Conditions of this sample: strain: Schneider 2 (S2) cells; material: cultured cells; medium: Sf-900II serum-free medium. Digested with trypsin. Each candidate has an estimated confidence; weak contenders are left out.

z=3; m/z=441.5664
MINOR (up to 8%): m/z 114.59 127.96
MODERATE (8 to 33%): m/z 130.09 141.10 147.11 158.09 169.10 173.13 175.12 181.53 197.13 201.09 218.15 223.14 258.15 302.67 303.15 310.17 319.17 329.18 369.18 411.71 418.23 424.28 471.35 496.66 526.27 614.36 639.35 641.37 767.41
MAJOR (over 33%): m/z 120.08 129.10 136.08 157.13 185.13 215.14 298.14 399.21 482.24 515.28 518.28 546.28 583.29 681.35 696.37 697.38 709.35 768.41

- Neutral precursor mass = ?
  Using (m/z − 1.00728) × 3, the mass is 1321.677 Da.

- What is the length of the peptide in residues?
  The peptide is 11 residues long.

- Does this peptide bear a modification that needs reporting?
  No modification to report.

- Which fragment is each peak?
  147.11: y1+
218.15: y2+
418.23: y4+
515.28: y5+
258.15: y5++
614.36: y6+
399.21: b3+
546.28: b4+
709.35: b5+
129.10: y1-H2O+
130.09: y1-NH3+
329.18: y3-H2O+
518.28: a4+
681.35: a5+
298.14: int PAE
369.18: int PAEA
120.08: immonium F
136.08: immonium Y

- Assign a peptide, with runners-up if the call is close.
  1) RNQFYVPAEAK, 99%

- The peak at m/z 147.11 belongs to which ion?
  m/z: 147.11 | Ion: y1+ | Description: the last residue (K), charge 1+

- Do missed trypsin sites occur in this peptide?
  1 skipped, after R1.

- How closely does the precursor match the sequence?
  The computed m/z is 441.5666; the error is therefore -0.4 ppm.